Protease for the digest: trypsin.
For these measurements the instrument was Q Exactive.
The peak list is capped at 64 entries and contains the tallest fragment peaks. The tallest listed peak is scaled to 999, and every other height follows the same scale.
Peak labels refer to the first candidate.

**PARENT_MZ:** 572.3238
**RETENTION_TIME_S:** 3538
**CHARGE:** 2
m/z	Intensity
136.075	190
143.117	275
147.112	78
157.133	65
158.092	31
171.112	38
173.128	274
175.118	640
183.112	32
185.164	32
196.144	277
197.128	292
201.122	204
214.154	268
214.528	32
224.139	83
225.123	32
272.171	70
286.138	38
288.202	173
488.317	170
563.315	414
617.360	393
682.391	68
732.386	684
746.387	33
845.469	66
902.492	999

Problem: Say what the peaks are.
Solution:
mz,ion
175.12,y1
288.20,y2
488.32,y4
617.36,y5
732.39,y6
845.47,y7
902.49,y8
158.09,y1-17
224.14,b2-18
225.12,b2-17
214.15,a2
563.32,prec-18^2
143.12,internal LG-28
171.11,internal LG
173.13,internal TV-28
183.11,internal TV-18
201.12,internal TV
286.14,internal GLN[Deamidated]

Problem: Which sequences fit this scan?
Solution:
* QLGLN[Deamidated]ETVLR	99%

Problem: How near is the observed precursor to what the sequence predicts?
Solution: Since the calculated m/z is 572.3220, the error works out to +3.1 ppm.

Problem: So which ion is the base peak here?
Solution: For m/z 902.492, the assignment is y8: the last 8 residues (GLNETVLR), charge 1+.